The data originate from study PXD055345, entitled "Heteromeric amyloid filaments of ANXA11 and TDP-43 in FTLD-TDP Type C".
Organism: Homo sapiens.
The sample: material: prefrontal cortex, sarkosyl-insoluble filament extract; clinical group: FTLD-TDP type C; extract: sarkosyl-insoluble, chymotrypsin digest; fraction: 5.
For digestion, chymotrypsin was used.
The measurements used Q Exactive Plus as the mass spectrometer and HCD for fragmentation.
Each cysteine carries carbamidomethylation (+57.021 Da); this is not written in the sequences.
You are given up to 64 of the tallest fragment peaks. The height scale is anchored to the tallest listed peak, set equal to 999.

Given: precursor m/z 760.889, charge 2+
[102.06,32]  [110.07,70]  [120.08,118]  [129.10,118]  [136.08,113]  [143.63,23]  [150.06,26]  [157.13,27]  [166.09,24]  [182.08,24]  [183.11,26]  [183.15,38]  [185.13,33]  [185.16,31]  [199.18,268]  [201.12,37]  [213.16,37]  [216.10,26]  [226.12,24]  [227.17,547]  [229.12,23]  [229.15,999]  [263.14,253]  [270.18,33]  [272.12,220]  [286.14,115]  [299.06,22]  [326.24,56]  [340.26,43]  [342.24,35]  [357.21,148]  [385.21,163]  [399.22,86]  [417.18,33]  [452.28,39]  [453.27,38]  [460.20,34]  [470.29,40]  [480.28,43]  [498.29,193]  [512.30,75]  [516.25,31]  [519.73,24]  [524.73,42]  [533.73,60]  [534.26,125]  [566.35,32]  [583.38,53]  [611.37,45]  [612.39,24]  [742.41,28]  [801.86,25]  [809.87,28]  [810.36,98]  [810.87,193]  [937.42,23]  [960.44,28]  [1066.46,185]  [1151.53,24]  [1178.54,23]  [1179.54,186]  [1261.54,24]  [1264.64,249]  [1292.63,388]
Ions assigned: 102.06 [imm(E)] | 120.08 [imm(F)] | 229.15 [y2] | 342.24 [y3] | 453.27 [int(ELLP)] | 524.73 [b9-H2O 2+] | 533.73 [b9 2+] | 566.35 [y5-H2O] | 937.42 [b8] | 1066.46 [b9] | 1179.54 [b10] | 1264.64 [a11] | 1292.63 [b11]
Peptide call: FGTRDVCTELLPL
Assignment confidence: highly likely, 90%
Next best: nothing close
PTMs: only the fixed ones | Formula: C67H109N17O21S | Calculated mass: 1519.7705 Da | Matched intensity: 38% | Cleavages seen: 4 of 12 | Observed mass: 1519.763 Da | Order not shown by the fragments: F1-T8, P12-L13